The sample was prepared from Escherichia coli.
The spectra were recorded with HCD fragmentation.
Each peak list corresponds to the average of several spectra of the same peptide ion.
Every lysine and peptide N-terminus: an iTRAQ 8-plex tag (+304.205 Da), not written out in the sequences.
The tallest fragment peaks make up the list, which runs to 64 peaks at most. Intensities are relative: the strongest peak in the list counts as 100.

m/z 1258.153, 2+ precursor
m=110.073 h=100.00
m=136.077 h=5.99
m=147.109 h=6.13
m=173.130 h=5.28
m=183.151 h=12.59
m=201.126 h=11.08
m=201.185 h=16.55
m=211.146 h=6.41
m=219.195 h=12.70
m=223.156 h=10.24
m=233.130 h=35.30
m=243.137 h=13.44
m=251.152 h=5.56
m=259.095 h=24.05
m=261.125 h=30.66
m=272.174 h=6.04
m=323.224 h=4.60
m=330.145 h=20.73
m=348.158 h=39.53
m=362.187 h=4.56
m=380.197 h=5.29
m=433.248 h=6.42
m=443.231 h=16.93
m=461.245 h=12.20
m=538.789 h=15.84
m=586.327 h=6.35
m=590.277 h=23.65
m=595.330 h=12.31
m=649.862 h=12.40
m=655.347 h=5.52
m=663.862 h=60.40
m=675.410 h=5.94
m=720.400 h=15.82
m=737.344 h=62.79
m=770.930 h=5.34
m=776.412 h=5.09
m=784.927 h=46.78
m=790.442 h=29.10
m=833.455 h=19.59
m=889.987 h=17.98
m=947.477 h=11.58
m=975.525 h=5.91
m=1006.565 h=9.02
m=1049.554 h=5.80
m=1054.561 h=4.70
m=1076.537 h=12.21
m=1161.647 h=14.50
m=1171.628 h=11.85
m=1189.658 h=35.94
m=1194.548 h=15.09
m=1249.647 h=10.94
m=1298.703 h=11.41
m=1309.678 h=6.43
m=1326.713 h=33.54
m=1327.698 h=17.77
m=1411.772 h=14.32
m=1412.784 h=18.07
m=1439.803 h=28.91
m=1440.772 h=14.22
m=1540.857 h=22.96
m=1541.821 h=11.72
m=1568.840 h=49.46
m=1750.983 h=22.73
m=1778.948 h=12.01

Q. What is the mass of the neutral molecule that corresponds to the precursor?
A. Subtract 1.00728 from the m/z and multiply the result by 2: 2514.291 Da.

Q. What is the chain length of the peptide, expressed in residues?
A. 19 amino acid residues.

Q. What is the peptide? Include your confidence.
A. VRDDANTLHIEPLPYSLEE - 99%

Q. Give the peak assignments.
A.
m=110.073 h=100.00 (H immonium)
m=136.077 h=5.99 (Y immonium)
m=147.109 h=6.13 (?)
m=173.130 h=5.28 (int(SL-CO))
m=183.151 h=12.59 (int(PL-CO))
m=201.126 h=11.08 (int(SL))
m=201.185 h=16.55 (?)
m=211.146 h=6.41 (int(PL))
m=219.195 h=12.70 (?)
m=223.156 h=10.24 (int(LH-CO))
m=233.130 h=35.30 (int(PY-CO))
m=243.137 h=13.44 (int(IE))
m=251.152 h=5.56 (int(LH))
m=259.095 h=24.05 (y2-H2O)
m=261.125 h=30.66 (int(PY))
m=272.174 h=6.04 (?)
m=323.224 h=4.60 (?)
m=330.145 h=20.73 (int(PYS-H2O))
m=348.158 h=39.53 (int(PYS))
m=362.187 h=4.56 (int(HIE-H2O))
m=380.197 h=5.29 (int(HIE))
m=433.248 h=6.42 (?)
m=443.231 h=16.93 (?)
m=461.245 h=12.20 (int(LPYS))
m=538.789 h=15.84 (?)
m=586.327 h=6.35 (?)
m=590.277 h=23.65 (int(PYSLE))
m=595.330 h=12.31 (?)
m=649.862 h=12.40 (?)
m=655.347 h=5.52 (b9-NH3^2)
m=663.862 h=60.40 (b9^2)
m=675.410 h=5.94 (b3)
m=720.400 h=15.82 (b10^2)
m=737.344 h=62.79 (y6)
m=770.930 h=5.34 (?)
m=776.412 h=5.09 (b11-NH3^2)
m=784.927 h=46.78 (b11^2)
m=790.442 h=29.10 (b4)
m=833.455 h=19.59 (b12^2)
m=889.987 h=17.98 (b13^2)
m=947.477 h=11.58 (y8)
m=975.525 h=5.91 (b6)
m=1006.565 h=9.02 (?)
m=1049.554 h=5.80 (?)
m=1054.561 h=4.70 (b16-H2O^2)
m=1076.537 h=12.21 (?)
m=1161.647 h=14.50 (a8)
m=1171.628 h=11.85 (b8-H2O)
m=1189.658 h=35.94 (b8)
m=1194.548 h=15.09 (?)
m=1249.647 h=10.94 (p-NH3^2)
m=1298.703 h=11.41 (a9)
m=1309.678 h=6.43 (b9-NH3)
m=1326.713 h=33.54 (b9)
m=1327.698 h=17.77 (b9+i)
m=1411.772 h=14.32 (?)
m=1412.784 h=18.07 (?)
m=1439.803 h=28.91 (b10)
m=1440.772 h=14.22 (?)
m=1540.857 h=22.96 (a11)
m=1541.821 h=11.72 (?)
m=1568.840 h=49.46 (b11)
m=1750.983 h=22.73 (?)
m=1778.948 h=12.01 (?)

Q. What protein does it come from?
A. tRNA-modifying protein YgfZ (ygfZ, P0ADE8), residues 308 to 326.

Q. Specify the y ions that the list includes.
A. y6 and y8.